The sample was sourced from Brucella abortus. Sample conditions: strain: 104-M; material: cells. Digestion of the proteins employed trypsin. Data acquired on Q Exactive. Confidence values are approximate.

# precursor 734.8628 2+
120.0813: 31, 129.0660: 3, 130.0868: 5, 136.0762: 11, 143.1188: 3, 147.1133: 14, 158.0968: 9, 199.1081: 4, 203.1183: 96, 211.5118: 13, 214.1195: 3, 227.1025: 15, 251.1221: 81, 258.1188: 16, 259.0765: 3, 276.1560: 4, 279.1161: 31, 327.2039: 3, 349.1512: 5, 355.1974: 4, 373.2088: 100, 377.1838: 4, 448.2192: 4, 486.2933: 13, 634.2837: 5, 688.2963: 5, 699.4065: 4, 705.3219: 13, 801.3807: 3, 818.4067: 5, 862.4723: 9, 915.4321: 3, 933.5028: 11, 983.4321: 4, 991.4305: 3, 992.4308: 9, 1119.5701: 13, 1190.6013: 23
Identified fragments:
373.2088: y3
251.1221: a2
120.0813: immonium F
279.1161: b2
1190.6013: y11
227.1025: int PE
147.1133: y1
1119.5701: y10
486.2933: y4
933.5028: y8
136.0762: immonium Y
862.4723: y7
130.0868: y1-NH3
349.1512: int AYN
448.2192: int AYNV
377.1838: int YNV
199.1081: int PE-CO
276.1560: y2
355.1974: y3-H2O
983.4321: b9
699.4065: y6
327.2039: int NVI
129.0660: int AG
214.1195: int NV
Peptide candidates:
* FMAGEAYNVIPEK	0.99
Chemical formula: C67H101N15O20S
Precursor mass error: +2.9 ppm
Matched intensity: 68%
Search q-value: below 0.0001